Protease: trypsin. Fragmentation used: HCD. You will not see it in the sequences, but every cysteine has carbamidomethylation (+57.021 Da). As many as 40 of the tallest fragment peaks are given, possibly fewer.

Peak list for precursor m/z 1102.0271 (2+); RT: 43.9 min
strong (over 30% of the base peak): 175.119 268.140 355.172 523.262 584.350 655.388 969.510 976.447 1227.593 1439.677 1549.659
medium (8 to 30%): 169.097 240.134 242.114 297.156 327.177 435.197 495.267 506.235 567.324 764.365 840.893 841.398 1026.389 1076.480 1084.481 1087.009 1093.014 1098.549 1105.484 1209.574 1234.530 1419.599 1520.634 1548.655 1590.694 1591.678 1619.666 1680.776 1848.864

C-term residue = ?
Arginine, symbol R.

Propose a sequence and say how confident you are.
(-17.03)-QRSPAPGSPDEEGGAEAPAAGIR (0.99)

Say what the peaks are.
  175.119 y1
  584.350 y6
  655.388 y7
  969.510 y11
  1098.549 y12
  1227.593 y13
  1439.677 y15
  1680.776 y18
  840.893 y18^2
  1848.864 y20
  268.140 b2
  355.172 b3
  523.262 b5
  764.365 b8
  976.447 b10
  1105.484 b11
  1234.530 b12
  1419.599 b15
  1548.655 b16
  567.324 y6-NH3
  1209.574 y13-H2O
  435.197 b4-NH3
  506.235 b5-NH3
  327.177 a3
  495.267 a5
  1093.014 parent-H2O^2
  169.097 internal-PA
  240.134 internal-APA
  242.114 internal-PGS
  297.156 internal-PAAG
  841.398 y18^2 M+1
  1549.659 b16 M+1

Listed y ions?
y1, y6, y7, y11, y12, y13, y15, y18 and y20.

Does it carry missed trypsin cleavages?
1 in total, after R2.

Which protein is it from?
Synemin (SYNM, O15061), residues 1042 to 1064.

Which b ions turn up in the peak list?
b2, b3, b5, b8, b10, b11, b12, b15 and b16.